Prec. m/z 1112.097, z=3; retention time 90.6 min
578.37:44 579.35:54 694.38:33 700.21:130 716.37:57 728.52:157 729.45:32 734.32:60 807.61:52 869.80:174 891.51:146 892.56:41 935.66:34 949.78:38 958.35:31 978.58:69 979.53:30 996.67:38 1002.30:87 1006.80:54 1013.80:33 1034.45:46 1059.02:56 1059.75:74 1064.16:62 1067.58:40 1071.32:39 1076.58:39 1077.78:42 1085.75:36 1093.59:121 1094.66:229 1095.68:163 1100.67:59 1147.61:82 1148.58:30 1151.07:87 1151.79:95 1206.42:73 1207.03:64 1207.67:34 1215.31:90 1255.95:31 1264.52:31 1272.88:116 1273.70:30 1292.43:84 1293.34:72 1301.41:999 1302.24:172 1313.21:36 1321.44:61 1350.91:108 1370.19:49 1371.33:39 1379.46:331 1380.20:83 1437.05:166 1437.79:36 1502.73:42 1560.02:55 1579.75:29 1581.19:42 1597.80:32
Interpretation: DTDMDGVGDQC[+71.0371]DNC[+57.0215]PLEHNPDQLDSDSDR
Confidence in the match: 90%
PTMs: propionamide on C11 and carbamidomethylation on C14
Chemical formula: C128H196N40O59S3
Observed mass: 3333.269 Da
Annotated peaks:
1301.41  y(22)^2+
1379.46  y(24)^2+
1094.66  b(19)^2+
869.80  y(15)^2+
1437.05  y(25)^2+
700.21  y(12)^2+
1272.88  y(21)^2+
1350.91  y(23)^2+
1215.31  y(20)^2+
1151.07  y(19)^2+
1292.43  y(22)-H2O^2+ or y(22)-NH3^2+
1147.61  y(10)
1064.16  y(18)^2+
734.32  b(7)
579.35  y(5)
1034.45  b(10)
578.37  b(5)
694.38  y(6)
1264.52  b(22)^2+
1148.58  y(10) 13C

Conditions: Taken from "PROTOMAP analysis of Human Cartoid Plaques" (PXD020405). Source species: Homo sapiens. Experimental condition: material: carotid atherosclerotic plaque tissue; clinical group: carotid atherosclerosis; method: SDS-PAGE in-gel tryptic digest, label-free LC-MS/MS; fraction: gel band 4. The sample was digested using trypsin. The peptide ions were fragmented by CID. Fragment tolerance: 0.5 m/z.